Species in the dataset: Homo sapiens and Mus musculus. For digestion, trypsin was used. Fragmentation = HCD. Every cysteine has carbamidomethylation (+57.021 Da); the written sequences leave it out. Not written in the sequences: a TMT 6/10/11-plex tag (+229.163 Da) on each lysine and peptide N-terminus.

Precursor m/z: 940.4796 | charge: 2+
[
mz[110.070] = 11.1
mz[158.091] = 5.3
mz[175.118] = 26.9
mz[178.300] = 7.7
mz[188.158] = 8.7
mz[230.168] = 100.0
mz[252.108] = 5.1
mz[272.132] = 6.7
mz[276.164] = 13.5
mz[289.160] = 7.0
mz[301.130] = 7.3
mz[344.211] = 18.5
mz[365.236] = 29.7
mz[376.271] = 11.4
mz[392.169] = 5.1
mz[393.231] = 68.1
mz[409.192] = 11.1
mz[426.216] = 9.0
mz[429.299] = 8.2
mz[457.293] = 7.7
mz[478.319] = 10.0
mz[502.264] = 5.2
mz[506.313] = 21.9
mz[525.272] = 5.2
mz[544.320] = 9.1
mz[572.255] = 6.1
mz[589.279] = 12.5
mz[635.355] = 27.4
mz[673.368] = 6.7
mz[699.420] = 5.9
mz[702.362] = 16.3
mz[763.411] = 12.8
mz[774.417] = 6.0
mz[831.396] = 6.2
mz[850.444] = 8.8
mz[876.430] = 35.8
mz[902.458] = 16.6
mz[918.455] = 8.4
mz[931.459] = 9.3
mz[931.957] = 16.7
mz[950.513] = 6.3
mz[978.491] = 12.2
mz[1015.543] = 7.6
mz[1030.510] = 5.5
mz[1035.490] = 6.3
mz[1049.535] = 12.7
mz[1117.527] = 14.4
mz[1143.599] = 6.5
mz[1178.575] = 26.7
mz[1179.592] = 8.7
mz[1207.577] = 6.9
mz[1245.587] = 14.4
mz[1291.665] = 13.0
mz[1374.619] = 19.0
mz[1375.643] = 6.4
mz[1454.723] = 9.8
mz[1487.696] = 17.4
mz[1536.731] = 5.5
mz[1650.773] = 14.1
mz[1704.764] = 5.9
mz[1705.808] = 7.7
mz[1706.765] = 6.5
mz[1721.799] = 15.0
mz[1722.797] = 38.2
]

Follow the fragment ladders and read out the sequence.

For precursor m/z 940.4796 and charge 2+: neutral mass 1878.945 Da.

y series | from C-terminus | start H2O + H+ (19.018):
y1 175.118: +156.100 = R
y2 289.160: +114.042 = N
y3 426.216: +137.056 = H
y4 589.279: +163.063 = Y
y5 702.362: +113.083 = L/I
y6 831.396: +129.034 = E
y8 1030.510: +199.114 = a gap (could be A + Q, in either order)
y9 1117.527: +87.017 = S
y10 1245.587: +128.060 = Q
y11 1374.619: +129.032 = E
y12 1487.696: +113.077 = L/I
How far from the last y ion to MH+? 392.26 = Y with the terminal +229.16

The b series is read from the N-terminus and starts from a proton (1.007):
b1 393.231: +392.224 = Y with the terminal +229.16
b2 506.313: +113.082 = L/I
b3 635.355: +129.042 = E
b4 763.411: +128.056 = Q
b5 850.444: +87.033 = S
b6 978.491: +128.047 = Q
b7 1049.535: +71.044 = A
b8 1178.575: +129.040 = E
b9 1291.665: +113.090 = L/I
b10 1454.723: +163.058 = Y
b12 1705.808: +251.085 = a gap (could be H + N, in either order)
From the last b ion to the whole peptide (MH+ - H2O): 156.13 = R

The matching peptide is YIEQSQAEIYHNR; 1878.943 Da is its calculated mass. Caveat: nothing in these steps tells L from I.

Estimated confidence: high, 99%
Fragment assignments: y1 (175.12), y2 (289.16), y3 (426.22), y4 (589.28), y5 (702.36), y6 (831.40), y8 (1030.51), y9 (1117.53), y10 (1245.59), y11 (1374.62), y12 (1487.70), b1 (393.23), b2 (506.31), b3 (635.36), b4 (763.41), b5 (850.44), b6 (978.49), b7 (1049.54), b8 (1178.58), b9 (1291.67), b10 (1454.72), b12 (1705.81), y1-NH3 (158.09), y2-NH3 (272.13), y3-NH3 (409.19), y4-NH3 (572.26), a1 (365.24), a2 (478.32), parent-H2O++ (931.46), parent-NH3++ (931.96), internal HN (252.11), immonium H (110.07), cleaved tag (230.17)